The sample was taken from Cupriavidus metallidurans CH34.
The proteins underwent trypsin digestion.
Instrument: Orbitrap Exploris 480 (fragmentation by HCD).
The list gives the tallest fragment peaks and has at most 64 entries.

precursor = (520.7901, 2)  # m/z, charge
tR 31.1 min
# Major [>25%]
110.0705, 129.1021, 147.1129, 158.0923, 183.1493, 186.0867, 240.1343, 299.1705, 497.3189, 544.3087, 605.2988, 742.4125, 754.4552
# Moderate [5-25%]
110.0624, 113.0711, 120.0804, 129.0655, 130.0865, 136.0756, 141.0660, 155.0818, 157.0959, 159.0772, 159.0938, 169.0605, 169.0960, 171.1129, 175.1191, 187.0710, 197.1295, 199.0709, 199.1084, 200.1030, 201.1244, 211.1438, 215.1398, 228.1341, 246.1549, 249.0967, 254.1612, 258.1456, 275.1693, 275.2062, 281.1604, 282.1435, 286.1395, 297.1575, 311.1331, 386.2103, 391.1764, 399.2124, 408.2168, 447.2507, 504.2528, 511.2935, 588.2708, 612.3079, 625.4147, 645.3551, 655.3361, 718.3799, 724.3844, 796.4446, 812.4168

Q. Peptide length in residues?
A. It has 10 residues.

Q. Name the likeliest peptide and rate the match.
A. NALPTPTAQK (very high)

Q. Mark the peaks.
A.
ion	m/z
y1+	147.11
y2+	275.17
y4+	447.25
y5+	544.31
y6+	645.36
y7+	742.41
b2+	186.09
b3+	299.17
y1-H2O+	129.10
y1-NH3+	130.09
y2-NH3+	258.15
y7-H2O+	724.38
b2-NH3+	169.06
b3-H2O+	281.16
b3-NH3+	282.14
a2+	158.09
a2+ M+1	159.09

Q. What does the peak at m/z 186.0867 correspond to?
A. m/z 186.0867 is assigned as b2+, that is, the first 2 residues (NA), charge 1+.

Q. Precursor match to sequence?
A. Theoretical m/z 520.7904; mass error -0.5 ppm.

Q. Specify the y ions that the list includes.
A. y1, y2, y4, y5, y6 and y7.